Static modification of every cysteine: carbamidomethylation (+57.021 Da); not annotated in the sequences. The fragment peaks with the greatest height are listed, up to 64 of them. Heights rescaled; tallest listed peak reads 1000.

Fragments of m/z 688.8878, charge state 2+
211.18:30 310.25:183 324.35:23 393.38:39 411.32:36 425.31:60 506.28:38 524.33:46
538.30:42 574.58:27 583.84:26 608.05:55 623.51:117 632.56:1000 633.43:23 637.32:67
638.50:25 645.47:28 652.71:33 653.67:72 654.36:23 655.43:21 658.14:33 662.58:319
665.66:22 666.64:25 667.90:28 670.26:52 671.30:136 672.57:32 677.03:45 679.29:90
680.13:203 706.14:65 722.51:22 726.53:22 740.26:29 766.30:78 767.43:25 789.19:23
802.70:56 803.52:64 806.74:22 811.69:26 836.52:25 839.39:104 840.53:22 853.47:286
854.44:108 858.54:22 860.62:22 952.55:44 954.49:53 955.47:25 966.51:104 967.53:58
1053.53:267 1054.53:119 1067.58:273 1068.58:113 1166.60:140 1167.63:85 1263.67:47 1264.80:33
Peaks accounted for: y2 +YK = 310.25; y3 +D = 425.31; y4 +L = 538.30; y5 +V = 637.32; y6 +E = 766.30; y7 +S = 853.47; y8 +L = 966.51; y9 +S = 1053.53; y10 +L = 1166.60; y10++ = 583.84; y11 +P = 1263.67; y11++ = 632.56; b2 +IP = 211.18; b3 +L = 324.35; b4 +S = 411.32; b5 +L = 524.33; b7 +SE = 740.26; b8 +V = 839.39; b9 +L = 952.55; b10 +D = 1067.58; y11-H2O++ = 623.51; b4-H2O = 393.38; b5-H2O = 506.28; b7-H2O = 722.51; precursor-H2O++ = 680.13; y5 isotope = 638.50; y6 isotope = 767.43; b8 isotope = 840.53; y7 isotope = 854.44; y8 isotope = 967.53; y9 isotope = 1054.53; b10 isotope = 1068.58; y10 isotope = 1167.63; y11 isotope = 1264.80
Candidate: IPLSLSEVLDYK
Confidence: 0.99
Modifications: none
Molecular formula: C64H105N13O20
Theoretical neutral mass: 1375.7599 Da
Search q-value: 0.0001
Source protein: Heat shock 70 kDa protein 12B (CGI_10005614, K1PZL9)
Location: 341-352
Residues whose order the peaks leave open: Y11-K12

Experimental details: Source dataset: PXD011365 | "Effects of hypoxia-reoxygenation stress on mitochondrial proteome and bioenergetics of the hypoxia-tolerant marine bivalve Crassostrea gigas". Sample: Magallana gigas. enzyme=trypsin. The fragment scans are low resolution (about ±0.5 m/z).